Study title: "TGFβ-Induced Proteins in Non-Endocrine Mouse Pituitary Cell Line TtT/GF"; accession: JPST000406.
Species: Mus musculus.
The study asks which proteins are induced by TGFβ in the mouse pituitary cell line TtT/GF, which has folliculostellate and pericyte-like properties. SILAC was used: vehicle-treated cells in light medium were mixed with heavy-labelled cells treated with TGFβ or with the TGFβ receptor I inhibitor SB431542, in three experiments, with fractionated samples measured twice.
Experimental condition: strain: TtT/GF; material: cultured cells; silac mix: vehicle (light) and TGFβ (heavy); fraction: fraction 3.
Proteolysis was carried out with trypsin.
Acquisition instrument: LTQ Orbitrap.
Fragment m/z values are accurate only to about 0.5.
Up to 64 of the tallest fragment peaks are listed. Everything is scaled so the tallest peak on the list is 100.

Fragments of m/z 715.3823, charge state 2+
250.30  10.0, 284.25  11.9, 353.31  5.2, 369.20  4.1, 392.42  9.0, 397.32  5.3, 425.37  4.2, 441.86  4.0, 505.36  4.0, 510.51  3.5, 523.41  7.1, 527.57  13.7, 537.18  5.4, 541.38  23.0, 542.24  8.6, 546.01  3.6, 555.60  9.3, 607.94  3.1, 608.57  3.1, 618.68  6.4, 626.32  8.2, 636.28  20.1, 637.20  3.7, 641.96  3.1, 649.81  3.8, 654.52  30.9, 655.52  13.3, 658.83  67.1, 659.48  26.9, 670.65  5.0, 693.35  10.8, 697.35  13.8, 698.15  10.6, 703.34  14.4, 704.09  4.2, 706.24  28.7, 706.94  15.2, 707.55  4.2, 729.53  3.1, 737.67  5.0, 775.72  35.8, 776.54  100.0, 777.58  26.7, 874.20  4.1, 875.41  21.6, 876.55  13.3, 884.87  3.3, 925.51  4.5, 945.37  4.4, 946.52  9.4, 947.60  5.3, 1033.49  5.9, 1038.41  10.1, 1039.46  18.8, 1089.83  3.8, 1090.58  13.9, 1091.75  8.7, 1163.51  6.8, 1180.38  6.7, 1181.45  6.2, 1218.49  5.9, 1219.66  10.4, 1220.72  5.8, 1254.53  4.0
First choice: IPEGSAVPATDAAPK[Label:13C(6)]
ID confidence: 99%
Molecular formula: C56[13C]6H102N16O22
Bonds covered: 9 of 14
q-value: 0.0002
Source protein: Septin-9 (Septin9, Q80UG5)
Observed mass: 1428.750 Da
Order taken from the database: P8-D11, P14-K15
Interpreted peaks: 250.30 y2 | 392.42 y4 | 776.54 y8 | 875.41 y9 | 946.52 y10 | 1033.49 y11 | 1090.58 y12 | 546.01 y12++ | 1219.66 y13 | 658.83 y14++ | 397.32 b4 | 654.52 b7 | 1038.41 b11 | 537.18 b6-H2O | 636.28 b7-H2O | 369.20 a4 | 626.32 a7 | 706.24 p-H2O++ | 637.20 b7-H2O M+1 | 655.52 b7 M+1 | 777.58 y8 M+1 | 876.55 y9 M+1 | 947.60 y10 M+1 | 1091.75 y12 M+1 | 1220.72 y13 M+1